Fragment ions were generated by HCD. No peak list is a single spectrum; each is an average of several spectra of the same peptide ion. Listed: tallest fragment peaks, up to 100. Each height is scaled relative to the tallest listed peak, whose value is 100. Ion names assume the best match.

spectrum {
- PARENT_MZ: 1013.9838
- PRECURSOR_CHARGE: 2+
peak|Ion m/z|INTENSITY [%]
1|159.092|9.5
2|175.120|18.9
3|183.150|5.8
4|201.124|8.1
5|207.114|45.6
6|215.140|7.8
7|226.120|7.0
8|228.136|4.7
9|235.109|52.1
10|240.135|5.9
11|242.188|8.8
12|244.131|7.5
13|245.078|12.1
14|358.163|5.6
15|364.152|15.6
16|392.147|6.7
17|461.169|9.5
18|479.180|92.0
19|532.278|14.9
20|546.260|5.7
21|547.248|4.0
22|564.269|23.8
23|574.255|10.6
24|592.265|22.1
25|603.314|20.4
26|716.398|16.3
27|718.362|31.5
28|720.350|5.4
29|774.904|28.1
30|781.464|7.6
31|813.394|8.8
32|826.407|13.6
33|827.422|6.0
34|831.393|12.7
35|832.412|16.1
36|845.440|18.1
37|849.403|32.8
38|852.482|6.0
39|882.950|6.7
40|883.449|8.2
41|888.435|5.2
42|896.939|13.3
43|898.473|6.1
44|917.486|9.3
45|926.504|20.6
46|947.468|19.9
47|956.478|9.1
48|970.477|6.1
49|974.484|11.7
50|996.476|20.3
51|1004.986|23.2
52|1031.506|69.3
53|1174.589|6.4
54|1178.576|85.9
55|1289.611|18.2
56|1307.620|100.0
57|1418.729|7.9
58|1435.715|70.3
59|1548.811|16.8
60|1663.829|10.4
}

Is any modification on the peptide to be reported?
Negative.

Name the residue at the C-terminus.
D (aspartate).

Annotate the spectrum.
y11 (1307.62); b4 (479.18); y10 (1178.58); y12 (1435.72); y9 (1031.51); b2 (235.11); a2 (207.11); b7 (849.40); y12++ (718.36); y13++ (774.90); a5 (564.27); precursor-H2O++ (1004.99); b5 (592.27); y5 (603.31); b8 (996.48); b16++ (947.47); y11-H2O (1289.61); y7 (845.44); y13 (1548.81); y6 (716.40); y14++ (832.41); b3 (364.15); y4 (532.28); b14++ (826.41); y15++ (896.94); b7-H2O (831.39); y2-H2O (245.08); y8 (974.48); b5-H2O (574.26); y14 (1663.83); b4-H2O (461.17); y8-H2O (956.48); int(IK) (242.19); b15++ isotope (883.45); b15++ (882.95); int(FED) (392.15); y16++ (970.48); y3-H2O (358.16)

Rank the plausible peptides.
1. SFEDIKEFGEEIARLED, 99%

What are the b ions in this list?
b2, b3, b4, b5, b7, b8, b14, b15 and b16.

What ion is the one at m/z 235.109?
m/z 235.109 is b2: the first 2 residues (SF), charge 1+.

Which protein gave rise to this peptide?
Transcriptional repressor NrdR (nrdR, P0A8D0), residues 133 to 149.

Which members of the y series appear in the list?
y4, y5, y6, y7, y8, y9, y10, y11, y12, y13, y14, y15 and y16.